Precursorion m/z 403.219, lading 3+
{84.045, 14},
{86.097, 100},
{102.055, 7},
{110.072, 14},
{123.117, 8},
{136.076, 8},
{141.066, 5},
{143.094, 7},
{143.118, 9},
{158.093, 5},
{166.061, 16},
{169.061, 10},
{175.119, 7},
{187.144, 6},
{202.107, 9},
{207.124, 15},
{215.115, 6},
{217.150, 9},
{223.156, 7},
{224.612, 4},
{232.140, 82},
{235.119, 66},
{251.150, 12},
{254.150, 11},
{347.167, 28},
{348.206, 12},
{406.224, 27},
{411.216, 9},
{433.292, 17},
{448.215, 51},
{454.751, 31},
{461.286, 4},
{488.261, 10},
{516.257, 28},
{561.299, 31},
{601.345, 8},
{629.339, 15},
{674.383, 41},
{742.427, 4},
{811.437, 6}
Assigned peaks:
84.045 imm E-18
86.097 imm L/I
102.055 a1
110.072 imm H
158.093 y1-17
169.061 b2-18
175.119 y1
207.124 int(PH-28)
215.115 y2-17
223.156 int(HL-28)
224.612 y4^2
232.140 y2
235.119 int(PH)
251.150 int(HL)
347.167 y3
348.206 int(LPH)
406.224 y7^2
448.215 y4
454.751 y8^2
461.286 int(LPHL)
516.257 b5-18
561.299 y5
629.339 b6-18
674.383 y6
742.427 b7-18
811.437 y7
Sequence: EGLPHLITDGR
Posterior probability: 0.99
Other candidates: nothing close
PTMs: none; Bonds covered: 8 of 10; Observed mass: 1206.635 Da; Order not fixed by the main ion series: E1-L3

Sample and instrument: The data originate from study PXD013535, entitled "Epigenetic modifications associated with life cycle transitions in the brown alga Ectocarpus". Organism(s): Ectocarpus siliculosus. Digestion protease: trypsin. Tandem mass spectra were obtained on Q Exactive HF-X by means of HCD fragmentation.